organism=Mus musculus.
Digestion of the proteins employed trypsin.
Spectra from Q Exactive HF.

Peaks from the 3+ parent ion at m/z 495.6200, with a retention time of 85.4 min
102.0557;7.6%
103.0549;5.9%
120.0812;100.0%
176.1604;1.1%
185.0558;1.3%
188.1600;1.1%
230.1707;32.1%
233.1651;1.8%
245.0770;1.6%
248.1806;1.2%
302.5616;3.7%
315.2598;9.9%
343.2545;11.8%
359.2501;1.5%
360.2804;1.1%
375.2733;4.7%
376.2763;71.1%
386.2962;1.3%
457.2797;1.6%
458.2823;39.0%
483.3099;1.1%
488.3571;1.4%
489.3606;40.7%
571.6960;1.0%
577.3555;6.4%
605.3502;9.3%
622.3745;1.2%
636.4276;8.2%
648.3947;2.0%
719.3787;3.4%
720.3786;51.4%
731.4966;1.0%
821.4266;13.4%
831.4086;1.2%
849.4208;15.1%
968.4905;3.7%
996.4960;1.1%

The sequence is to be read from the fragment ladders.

At charge 3+, a precursor m/z of 495.6200 gives a neutral mass of 1483.838 Da.

y series (read from the C-terminus; start 19.018, water plus a proton):
y1 376.2763: +357.2585 = K(+229.16)
y2 489.3606: +113.0843 = L/I
y3 636.4276: +147.0670 = F
The gap from the last y ion to the whole peptide (MH+) is 848.42, which corresponds to an unread stretch

b series, N-terminal end first, starting from the mass of a proton (1.007):
b1 343.2545: +342.2472 = L/I with the terminal +229.16
b2 458.2823: +115.0278 = D
b3 605.3502: +147.0679 = F
b4 720.3786: +115.0284 = D
b5 849.4208: +129.0422 = E
b6 996.4960: +147.0752 = F
From the end of the b ladder to the whole peptide (MH+, less water): 470.34 = a gap that could be K(+229.16) + L/I

The peptide assignment is [+229.1629]-IDFDEFLK[+229.1629], for which the calculated mass is 1483.833 Da. The mass differences alone cannot distinguish L from I.

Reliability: high, 99%
Peak labels: 102.0557 immonium E, 120.0812 immonium F, 230.1707 whole tag, 245.0770 internal-DE, 315.2598 a1, 343.2545 b1, 359.2501 y1-NH3, 376.2763 y1, 458.2823 b2, 489.3606 y2, 577.3555 a3, 605.3502 b3, 636.4276 y3, 720.3786 b4, 821.4266 a5, 831.4086 b5-H2O, 849.4208 b5, 968.4905 a6, 996.4960 b6